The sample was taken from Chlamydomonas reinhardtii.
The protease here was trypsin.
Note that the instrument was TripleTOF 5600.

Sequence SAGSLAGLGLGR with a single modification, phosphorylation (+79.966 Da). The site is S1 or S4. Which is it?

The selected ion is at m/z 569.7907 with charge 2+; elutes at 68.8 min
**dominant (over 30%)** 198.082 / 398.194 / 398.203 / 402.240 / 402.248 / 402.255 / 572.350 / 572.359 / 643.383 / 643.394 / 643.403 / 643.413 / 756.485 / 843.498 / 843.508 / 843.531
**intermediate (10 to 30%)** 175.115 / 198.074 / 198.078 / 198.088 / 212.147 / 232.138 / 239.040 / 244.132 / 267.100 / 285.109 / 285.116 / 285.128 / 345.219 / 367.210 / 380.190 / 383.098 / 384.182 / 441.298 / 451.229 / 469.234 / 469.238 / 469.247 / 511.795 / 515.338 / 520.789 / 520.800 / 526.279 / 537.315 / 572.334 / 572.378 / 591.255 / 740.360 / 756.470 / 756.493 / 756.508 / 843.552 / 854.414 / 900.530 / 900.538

S1 is the site: S[Phospho]AGSLAGLGLGR. Fits S1, not S4: b2 at 239.040, y9 at 843.508 and y10 at 900.530.

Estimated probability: 99%
Fragment ions: 198.088 -> b3-H3PO4, 232.138 -> y2, 239.040 -> b2, 285.116 -> b4-H3PO4, 345.219 -> y3, 383.098 -> b4, 398.203 -> b5-H3PO4, 402.248 -> y4, 469.238 -> b6-H3PO4, 515.338 -> y5, 520.800 -> p-H3PO4 2+, 572.350 -> y6, 643.394 -> y7, 756.470 -> y8, 843.508 -> y9, 900.530 -> y10